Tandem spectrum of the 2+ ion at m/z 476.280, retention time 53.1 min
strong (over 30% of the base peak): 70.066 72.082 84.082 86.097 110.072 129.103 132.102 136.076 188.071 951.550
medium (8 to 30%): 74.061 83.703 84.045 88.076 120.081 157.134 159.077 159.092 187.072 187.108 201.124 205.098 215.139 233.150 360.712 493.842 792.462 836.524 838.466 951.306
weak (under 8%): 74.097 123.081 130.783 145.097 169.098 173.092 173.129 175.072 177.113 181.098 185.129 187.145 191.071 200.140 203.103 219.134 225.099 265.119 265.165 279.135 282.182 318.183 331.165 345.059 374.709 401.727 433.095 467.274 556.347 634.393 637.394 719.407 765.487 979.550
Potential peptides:
1) DAKKLYTL - 0.99
Monoisotopic mass: 950.5437 Da; Intensity explained: 40%; Precursor neutral mass: 950.545 Da; Order taken from the database: K4-L5
Assigned peaks:
  74.061 imm. T
  84.082 imm. K-NH3
  86.097 imm. L/I
  132.102 y(1)
  136.076 imm. Y
  159.077 a(2)
  187.072 b(2)
  215.139 y(2)-H2O
  233.150 y(2)
  401.727 b(7)-H2O(2+)
  467.274 precursor-H2O(2+)
  556.347 b(5)
  637.394 y(5)
  719.407 b(6)
  765.487 y(6)
  836.524 y(7)
  951.550 precursor

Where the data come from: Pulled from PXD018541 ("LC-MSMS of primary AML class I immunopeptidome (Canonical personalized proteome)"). Sample from Homo sapiens. The sample: material: leukemic blasts; clinical group: acute myeloid leukemia; extract: MHC class I peptides. Digestion enzyme: none used. MS used: Q Exactive HF.